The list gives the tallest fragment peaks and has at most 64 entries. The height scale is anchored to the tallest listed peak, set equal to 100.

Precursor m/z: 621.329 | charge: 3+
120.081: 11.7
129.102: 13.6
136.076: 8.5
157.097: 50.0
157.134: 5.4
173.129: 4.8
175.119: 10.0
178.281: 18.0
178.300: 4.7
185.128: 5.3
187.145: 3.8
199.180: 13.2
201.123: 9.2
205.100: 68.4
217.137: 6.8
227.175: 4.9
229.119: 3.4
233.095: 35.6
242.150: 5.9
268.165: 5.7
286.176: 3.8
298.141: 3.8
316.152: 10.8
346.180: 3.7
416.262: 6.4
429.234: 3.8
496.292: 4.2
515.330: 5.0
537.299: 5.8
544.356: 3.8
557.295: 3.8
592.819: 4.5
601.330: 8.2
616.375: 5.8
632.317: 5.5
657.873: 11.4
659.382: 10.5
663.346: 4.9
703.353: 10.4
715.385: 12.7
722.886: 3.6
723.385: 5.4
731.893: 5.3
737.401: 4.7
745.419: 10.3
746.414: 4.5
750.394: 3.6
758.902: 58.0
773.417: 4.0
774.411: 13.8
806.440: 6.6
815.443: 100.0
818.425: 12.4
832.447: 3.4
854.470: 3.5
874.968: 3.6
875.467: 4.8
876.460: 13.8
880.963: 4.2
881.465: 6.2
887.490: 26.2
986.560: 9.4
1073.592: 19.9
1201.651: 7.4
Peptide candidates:
  TMLSDLQSVLDDLQKR (0.99)
Mods: none
Explained intensity: 63%
Source protein: Dynein, axonemal, heavy chain 6 (Dnah6, E9Q0B6)
Residues the ladder does not order: L13-K15
Ion assignments:
175.119 → y(1)+
544.356 → y(4)+
659.382 → y(5)+
774.411 → y(6)+
887.490 → y(7)+
986.560 → y(8)+
1073.592 → y(9)+
537.299 → y(9)++
1201.651 → y(10)+
601.330 → y(10)++
657.873 → y(11)++
715.385 → y(12)++
758.902 → y(13)++
815.443 → y(14)++
880.963 → y(15)++
233.095 → b(2)+
346.180 → b(3)+
592.819 → y(10)-NH3++
750.394 → y(13)-NH3++
806.440 → y(14)-H2O++
205.100 → a(2)+
173.129 → int(LS-CO)
201.123 → int(LS)
229.119 → int(DL)
242.150 → int(LQ)
298.141 → int(LSD-H2O)
316.152 → int(LSD)
429.234 → int(LSDL)
881.465 → y(15)++ isotope

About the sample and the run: The origin of the sample is Mus musculus. Conditions of this sample: material: chromatoid body from testis; genotype: control (Smg6 floxed, Ngn3-Cre negative); extract: DDX4 immunoprecipitation (chromatoid body isolation). The sample was digested using trypsin. Instrument: LTQ Orbitrap Elite; fragmentation: HCD.